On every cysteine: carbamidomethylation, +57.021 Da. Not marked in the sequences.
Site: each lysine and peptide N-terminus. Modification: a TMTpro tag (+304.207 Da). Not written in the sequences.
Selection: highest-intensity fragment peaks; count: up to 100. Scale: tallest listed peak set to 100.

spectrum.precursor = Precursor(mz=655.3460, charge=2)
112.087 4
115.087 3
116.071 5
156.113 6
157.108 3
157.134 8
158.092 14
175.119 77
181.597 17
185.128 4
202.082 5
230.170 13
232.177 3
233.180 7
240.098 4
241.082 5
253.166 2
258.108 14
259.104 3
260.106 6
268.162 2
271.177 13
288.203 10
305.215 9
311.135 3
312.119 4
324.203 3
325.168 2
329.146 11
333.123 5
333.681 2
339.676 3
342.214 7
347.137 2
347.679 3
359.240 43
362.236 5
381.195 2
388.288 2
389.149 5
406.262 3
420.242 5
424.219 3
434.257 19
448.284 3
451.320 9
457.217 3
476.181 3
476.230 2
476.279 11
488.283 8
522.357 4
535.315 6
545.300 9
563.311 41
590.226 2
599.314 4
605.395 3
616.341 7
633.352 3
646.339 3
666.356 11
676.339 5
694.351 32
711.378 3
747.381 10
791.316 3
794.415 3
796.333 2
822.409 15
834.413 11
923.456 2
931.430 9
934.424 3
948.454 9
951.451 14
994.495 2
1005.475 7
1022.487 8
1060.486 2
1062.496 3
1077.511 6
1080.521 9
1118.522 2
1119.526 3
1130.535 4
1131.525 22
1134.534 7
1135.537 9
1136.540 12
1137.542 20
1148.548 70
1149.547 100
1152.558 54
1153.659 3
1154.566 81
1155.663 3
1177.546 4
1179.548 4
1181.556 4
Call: GNSMQEALR, secure, 99%
Theoretical neutral mass: 1308.6781 Da | Bonds covered: 8 of 8 | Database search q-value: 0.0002 | Species: Mus musculus | Precursor neutral mass: 1308.677 Da | Order taken from the database: none
Fragment annotation: 112.087 is immonium R-NH3, 157.108 is y1-H2O, 158.092 is y1-NH3, 175.119 is y1, 271.177 is y2-NH3, 288.203 is y2, 305.215 is intact tag, 311.135 is internal QEA-H2O, 329.146 is internal QEA, 333.123 is internal NSM, 342.214 is y3-NH3, 347.137 is internal SMQ, 359.240 is y3, 362.236 is b1, 389.149 is internal MQE, 448.284 is a2, 476.181 is internal SMQE, 476.279 is b2, 488.283 is y4, 535.315 is a3, 545.300 is b3-H2O, 563.311 is b3, 599.314 is y5-NH3, 616.341 is y5, 646.339 is p-H2O++, 666.356 is a4, 676.339 is b4-H2O, 694.351 is b4, 747.381 is y6, 794.415 is a5, 822.409 is b5, 834.413 is y7, 923.456 is a6, 931.430 is y8-NH3, 934.424 is b6-NH3, 948.454 is y8, 951.451 is b6, 994.495 is a7, 1022.487 is b7

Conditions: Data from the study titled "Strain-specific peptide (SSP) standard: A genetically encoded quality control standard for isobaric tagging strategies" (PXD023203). Species of origin: Mus musculus. Recorded for this sample: material: liver; mixed channels: liver from 8 mouse strains (129S1/SvImJ, A/J, C57BL/6J, CAST/EiJ, NOD/ShiLtJ, NZO/HlLtJ, PWK/PhJ, WSB/EiJ). For digestion, trypsin was used. Tandem mass spectra were obtained on Orbitrap Eclipse by means of HCD fragmentation.